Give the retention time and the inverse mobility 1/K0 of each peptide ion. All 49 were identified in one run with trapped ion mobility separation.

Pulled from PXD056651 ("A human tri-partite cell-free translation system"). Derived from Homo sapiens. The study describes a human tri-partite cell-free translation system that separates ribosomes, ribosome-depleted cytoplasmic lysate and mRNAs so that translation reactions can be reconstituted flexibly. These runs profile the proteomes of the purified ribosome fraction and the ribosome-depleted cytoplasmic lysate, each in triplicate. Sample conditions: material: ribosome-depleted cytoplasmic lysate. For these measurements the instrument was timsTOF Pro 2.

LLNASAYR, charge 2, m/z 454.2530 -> 1/K0 0.797, RT 32.4 min
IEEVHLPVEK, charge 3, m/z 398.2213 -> 1/K0 0.737, RT 47.9 min
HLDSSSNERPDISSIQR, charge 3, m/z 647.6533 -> 1/K0 0.873, RT 31.6 min
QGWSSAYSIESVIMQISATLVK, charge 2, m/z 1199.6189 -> 1/K0 1.286, RT 106.1 min
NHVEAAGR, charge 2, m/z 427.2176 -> 1/K0 0.739, RT 7.1 min
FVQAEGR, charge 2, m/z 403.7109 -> 1/K0 0.753, RT 14.0 min
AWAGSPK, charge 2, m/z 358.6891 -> 1/K0 0.712, RT 15.2 min
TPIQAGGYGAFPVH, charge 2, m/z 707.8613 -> 1/K0 0.988, RT 66.0 min
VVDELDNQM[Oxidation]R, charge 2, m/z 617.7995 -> 1/K0 0.903, RT 25.1 min
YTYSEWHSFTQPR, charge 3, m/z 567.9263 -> 1/K0 0.796, RT 53.8 min
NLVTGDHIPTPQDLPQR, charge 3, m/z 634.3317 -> 1/K0 0.772, RT 63.2 min
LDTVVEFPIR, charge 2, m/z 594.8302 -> 1/K0 0.880, RT 82.0 min
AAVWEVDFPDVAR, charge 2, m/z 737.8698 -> 1/K0 1.008, RT 90.9 min
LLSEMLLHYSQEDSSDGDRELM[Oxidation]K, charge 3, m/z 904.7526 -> 1/K0 1.093, RT 71.2 min
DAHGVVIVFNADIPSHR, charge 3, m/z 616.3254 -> 1/K0 0.927, RT 69.4 min
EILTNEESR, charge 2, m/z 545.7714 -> 1/K0 0.866, RT 22.9 min
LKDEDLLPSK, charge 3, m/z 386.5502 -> 1/K0 0.752, RT 37.7 min
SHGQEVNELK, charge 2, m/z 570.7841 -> 1/K0 0.857, RT 12.1 min
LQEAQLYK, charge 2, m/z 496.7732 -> 1/K0 0.828, RT 31.9 min
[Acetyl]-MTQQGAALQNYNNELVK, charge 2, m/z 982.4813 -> 1/K0 1.207, RT 75.5 min
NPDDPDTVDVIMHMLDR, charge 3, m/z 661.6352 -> 1/K0 0.912, RT 104.2 min
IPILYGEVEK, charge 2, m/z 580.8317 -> 1/K0 0.894, RT 66.4 min
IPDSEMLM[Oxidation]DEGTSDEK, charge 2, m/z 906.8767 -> 1/K0 1.056, RT 48.4 min
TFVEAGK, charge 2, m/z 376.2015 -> 1/K0 0.717, RT 19.0 min
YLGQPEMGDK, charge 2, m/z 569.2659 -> 1/K0 0.855, RT 33.3 min
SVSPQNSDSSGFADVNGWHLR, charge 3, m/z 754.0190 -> 1/K0 1.003, RT 66.7 min
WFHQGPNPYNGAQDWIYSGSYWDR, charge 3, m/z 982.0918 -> 1/K0 1.012, RT 90.7 min
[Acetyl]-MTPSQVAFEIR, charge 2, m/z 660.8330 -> 1/K0 0.972, RT 92.5 min
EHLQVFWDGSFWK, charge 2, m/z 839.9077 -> 1/K0 1.053, RT 90.9 min
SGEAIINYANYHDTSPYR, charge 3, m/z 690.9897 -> 1/K0 0.893, RT 56.6 min
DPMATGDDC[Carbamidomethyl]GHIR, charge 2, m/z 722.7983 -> 1/K0 0.997, RT 22.3 min
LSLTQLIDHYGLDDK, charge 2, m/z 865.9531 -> 1/K0 1.148, RT 93.4 min
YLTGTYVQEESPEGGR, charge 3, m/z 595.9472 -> 1/K0 0.844, RT 41.5 min
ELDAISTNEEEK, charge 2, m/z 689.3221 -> 1/K0 0.946, RT 33.8 min
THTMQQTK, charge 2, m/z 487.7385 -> 1/K0 0.802, RT 3.6 min
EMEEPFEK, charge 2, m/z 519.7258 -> 1/K0 0.845, RT 36.8 min
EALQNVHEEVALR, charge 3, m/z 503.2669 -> 1/K0 0.847, RT 43.6 min
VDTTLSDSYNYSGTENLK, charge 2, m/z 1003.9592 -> 1/K0 1.133, RT 56.1 min
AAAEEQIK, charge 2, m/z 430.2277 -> 1/K0 0.752, RT 12.0 min
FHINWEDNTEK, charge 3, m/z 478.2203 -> 1/K0 0.728, RT 48.9 min
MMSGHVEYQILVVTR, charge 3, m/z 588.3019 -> 1/K0 0.817, RT 69.9 min
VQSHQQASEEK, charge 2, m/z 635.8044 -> 1/K0 0.894, RT 5.2 min
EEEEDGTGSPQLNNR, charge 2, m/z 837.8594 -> 1/K0 1.006, RT 20.3 min
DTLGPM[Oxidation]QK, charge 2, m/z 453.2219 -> 1/K0 0.794, RT 15.2 min
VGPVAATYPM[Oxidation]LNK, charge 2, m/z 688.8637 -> 1/K0 0.974, RT 56.0 min
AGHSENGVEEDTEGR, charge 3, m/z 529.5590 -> 1/K0 0.747, RT 10.2 min
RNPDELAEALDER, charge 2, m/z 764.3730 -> 1/K0 0.991, RT 49.2 min
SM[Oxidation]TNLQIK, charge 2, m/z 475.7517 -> 1/K0 0.819, RT 25.2 min
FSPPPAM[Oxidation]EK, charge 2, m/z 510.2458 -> 1/K0 0.813, RT 24.5 min